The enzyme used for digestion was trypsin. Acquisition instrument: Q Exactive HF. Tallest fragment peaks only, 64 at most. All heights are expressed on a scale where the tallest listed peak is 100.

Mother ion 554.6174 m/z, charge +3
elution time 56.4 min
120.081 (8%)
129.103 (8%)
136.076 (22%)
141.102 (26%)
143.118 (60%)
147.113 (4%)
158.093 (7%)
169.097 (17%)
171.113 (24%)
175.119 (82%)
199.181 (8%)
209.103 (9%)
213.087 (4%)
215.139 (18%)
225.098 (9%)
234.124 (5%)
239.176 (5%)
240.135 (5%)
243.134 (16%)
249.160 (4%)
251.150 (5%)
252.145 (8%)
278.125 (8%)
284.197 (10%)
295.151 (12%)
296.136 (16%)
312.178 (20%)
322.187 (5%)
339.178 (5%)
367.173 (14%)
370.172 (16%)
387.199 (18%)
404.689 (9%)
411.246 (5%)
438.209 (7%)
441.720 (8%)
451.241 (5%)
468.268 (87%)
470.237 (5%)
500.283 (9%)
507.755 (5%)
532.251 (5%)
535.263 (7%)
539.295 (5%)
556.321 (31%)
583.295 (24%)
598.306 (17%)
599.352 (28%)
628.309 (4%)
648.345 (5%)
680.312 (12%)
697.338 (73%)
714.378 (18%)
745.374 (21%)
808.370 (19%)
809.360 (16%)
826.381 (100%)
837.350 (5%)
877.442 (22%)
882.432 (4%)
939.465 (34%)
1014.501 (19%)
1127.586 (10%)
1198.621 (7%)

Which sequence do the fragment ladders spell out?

Precursor m/z 554.6174 at 3+ works out to 1660.830 Da neutral mass.

y series, C-terminal residue first, counted from water plus a proton (19.018):
y1 175.119: +156.101 = R
y3 387.199: +212.080 = a gap that may be D + P (this step gives no order)
y4 500.283: +113.084 = L/I
y5 599.352: +99.069 = V
y6 714.378: +115.026 = D
y7 877.442: +163.064 = Y
y8 1014.501: +137.059 = H
y9 1127.586: +113.085 = L/I
y10 1198.621: +71.035 = A
MH+ minus the last y ion: 463.22 = an open gap

From the N-terminus, the b series, with one proton (1.007) as its origin:
b2 169.097: +168.090 = a gap that may be A + P (this step gives no order)
b3 240.135: +71.038 = A
b ion 535.263: +295.128 = an open gap
b ion 648.345: +113.082 = L/I

b 240.135 plus y 1198.621 differs from the neutral mass plus two protons by 224.09 = a gap that may be H + S (this step gives no order)

Putting the steps together: (168.090 Da)A(224.09 Da)ALHYDVL(212.080 Da)R. This is not a full sequence. L stands for leucine or isoleucine, which have the same mass.

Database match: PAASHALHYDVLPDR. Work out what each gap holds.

PA weighs 168.090, for the gap of 168.090.
SH weighs 224.091, for the gap of 224.09.
PD weighs 212.080, for the gap of 212.080.
Its calculated mass is 1660.832 Da, and the precursor gives 1660.830.

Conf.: 0.99
Marked peaks: 136.076 (immonium Y), 141.102 (a2), 158.093 (y1-NH3), 169.097 (b2), 175.119 (y1), 240.135 (b3), 278.125 (ASH-H2O internal), 296.136 (ASH internal), 322.187 (HAL internal), 367.173 (AASH internal), 370.172 (y3-NH3), 387.199 (y3), 500.283 (y4), 507.755 (y8^2+), 532.251 (b10^2+), 535.263 (b6), 599.352 (y5), 648.345 (b7), 714.378 (y6), 877.442 (y7), 1014.501 (y8), 1127.586 (y9), 1198.621 (y10)